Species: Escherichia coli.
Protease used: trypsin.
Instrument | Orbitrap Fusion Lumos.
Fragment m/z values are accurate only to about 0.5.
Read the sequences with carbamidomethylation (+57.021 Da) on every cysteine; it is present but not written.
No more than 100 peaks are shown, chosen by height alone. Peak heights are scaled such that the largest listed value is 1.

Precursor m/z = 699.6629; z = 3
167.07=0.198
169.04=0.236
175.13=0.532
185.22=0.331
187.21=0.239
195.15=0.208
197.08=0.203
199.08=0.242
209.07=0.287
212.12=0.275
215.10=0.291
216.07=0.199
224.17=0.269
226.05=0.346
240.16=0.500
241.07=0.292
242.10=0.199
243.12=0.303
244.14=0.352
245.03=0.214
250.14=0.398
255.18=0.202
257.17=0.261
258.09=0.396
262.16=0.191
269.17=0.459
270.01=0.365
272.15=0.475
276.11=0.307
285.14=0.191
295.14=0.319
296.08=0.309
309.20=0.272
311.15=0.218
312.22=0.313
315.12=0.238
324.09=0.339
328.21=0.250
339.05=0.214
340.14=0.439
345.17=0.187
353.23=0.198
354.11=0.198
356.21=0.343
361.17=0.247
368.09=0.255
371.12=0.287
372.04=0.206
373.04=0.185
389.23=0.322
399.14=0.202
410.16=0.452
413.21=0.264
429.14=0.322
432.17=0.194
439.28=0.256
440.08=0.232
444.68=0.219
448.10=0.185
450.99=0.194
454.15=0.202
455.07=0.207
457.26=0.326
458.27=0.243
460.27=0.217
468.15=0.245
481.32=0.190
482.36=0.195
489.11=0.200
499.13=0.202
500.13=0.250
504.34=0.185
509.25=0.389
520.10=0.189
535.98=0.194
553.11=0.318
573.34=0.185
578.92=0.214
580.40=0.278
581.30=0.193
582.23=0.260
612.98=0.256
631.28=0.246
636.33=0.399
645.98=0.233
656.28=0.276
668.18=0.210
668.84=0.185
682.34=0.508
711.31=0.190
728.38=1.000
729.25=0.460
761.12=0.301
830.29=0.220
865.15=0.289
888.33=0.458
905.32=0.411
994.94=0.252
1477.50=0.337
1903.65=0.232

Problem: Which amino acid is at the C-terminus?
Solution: K = lysine.

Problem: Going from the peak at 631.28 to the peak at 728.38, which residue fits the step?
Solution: It works out to 97.10, which fits proline (P) (residue mass 97.05).

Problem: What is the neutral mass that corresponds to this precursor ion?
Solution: Computed: 2095.967 Da. Method: (m/z − 1.00728) × 3.

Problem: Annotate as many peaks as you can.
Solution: y3++ (195.15) | b4++ (255.18) | y2 (276.11) | y3-H2O (371.12) | y3 (389.23) | y8++ (444.68) | b12+++ (457.26) | y4 (460.27) | b4 (509.25) | y10++ (573.34) | y6 (631.28) | y7-NH3 (711.31) | y7 (728.38) | y7 13C (729.25) | y8 (888.33) | y17++ (905.32)

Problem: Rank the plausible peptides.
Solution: KCYGPSATSEKCPGNALEK (near certain)

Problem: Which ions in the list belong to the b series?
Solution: b4 and b12.

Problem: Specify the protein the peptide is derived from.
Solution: Alkaline phosphatase (phoA, P00634), residues 189 to 207 (other genes whose proteins hold it: 1).

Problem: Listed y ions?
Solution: y2, y3, y4, y6, y7, y8, y10 and y17.

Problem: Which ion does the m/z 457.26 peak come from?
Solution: The ion observed at m/z 457.26 is b12+++. It represents the first 12 residues (KCYGPSATSEKC), charge 3+.